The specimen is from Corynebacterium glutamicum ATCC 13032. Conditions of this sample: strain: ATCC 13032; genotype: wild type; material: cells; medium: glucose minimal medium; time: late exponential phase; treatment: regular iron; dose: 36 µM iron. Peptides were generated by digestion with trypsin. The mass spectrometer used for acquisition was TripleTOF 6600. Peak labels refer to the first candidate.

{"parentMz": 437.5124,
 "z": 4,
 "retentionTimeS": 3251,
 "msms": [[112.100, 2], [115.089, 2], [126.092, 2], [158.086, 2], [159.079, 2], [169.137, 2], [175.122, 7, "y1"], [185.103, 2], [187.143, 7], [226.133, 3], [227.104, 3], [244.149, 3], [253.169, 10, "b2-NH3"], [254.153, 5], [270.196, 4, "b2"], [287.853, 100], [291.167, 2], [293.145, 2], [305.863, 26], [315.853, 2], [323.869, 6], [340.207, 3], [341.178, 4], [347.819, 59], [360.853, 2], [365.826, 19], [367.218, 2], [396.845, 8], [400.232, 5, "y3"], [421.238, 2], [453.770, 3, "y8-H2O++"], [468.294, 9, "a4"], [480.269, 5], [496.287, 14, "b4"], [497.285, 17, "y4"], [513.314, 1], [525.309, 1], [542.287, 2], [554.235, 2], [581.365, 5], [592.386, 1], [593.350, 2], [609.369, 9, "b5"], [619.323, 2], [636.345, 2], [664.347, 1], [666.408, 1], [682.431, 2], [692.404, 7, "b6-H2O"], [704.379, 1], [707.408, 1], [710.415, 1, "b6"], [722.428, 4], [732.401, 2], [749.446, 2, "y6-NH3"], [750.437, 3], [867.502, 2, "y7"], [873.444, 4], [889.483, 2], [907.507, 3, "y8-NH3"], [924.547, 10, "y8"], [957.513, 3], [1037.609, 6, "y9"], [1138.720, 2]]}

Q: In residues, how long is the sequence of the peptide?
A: 15 residues long.

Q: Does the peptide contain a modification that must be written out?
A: No modification to report.

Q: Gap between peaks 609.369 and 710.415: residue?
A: The gap equals 101.046 and corresponds to threonine (T), which has a residue mass of 101.048.

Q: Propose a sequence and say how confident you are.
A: LRPELTLGTIRPPQR
P(correct): 99%

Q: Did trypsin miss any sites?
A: No site was missed.

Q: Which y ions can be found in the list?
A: y1, y3, y4, y7, y8 and y9.

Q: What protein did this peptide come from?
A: DUF3000 domain-containing protein (Cgl1900, Q8NPB4), residues 39 to 53.